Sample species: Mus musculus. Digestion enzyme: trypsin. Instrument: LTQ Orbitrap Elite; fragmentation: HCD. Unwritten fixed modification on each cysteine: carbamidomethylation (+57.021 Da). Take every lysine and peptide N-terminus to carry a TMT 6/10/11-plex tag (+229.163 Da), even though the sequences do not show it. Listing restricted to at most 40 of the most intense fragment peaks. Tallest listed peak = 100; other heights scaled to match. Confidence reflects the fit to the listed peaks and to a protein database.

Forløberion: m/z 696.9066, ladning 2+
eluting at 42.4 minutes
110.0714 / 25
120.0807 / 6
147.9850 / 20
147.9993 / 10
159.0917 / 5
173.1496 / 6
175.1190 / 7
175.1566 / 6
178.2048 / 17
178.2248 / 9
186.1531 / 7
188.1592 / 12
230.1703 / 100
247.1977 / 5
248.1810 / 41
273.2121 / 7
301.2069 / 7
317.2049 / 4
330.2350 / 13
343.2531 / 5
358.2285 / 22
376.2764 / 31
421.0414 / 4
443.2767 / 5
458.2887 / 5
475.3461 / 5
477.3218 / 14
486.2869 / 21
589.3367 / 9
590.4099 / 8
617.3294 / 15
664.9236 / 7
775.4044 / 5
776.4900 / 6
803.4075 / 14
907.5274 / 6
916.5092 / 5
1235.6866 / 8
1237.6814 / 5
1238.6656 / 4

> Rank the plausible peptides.
QQMWITK 99%

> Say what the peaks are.
230.1703: whole tag
376.2764: y1
358.2285: b1
486.2869: b2
617.3294: b3
803.4075: b4
477.3218: y2
330.2350: a1
589.3367: a3
590.4099: y3
907.5274: y5
776.4900: y4
458.2887: a2
159.0917: immonium W

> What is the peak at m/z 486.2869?
The signal at m/z 486.2869 corresponds to b2, namely the first 2 residues (QQ), charge 1+.

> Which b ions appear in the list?
b1, b2, b3 and b4.

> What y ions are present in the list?
y1, y2, y3, y4 and y5.

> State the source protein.
Actin, alpha skeletal muscle (Acta1, P68134), residues 355 to 361.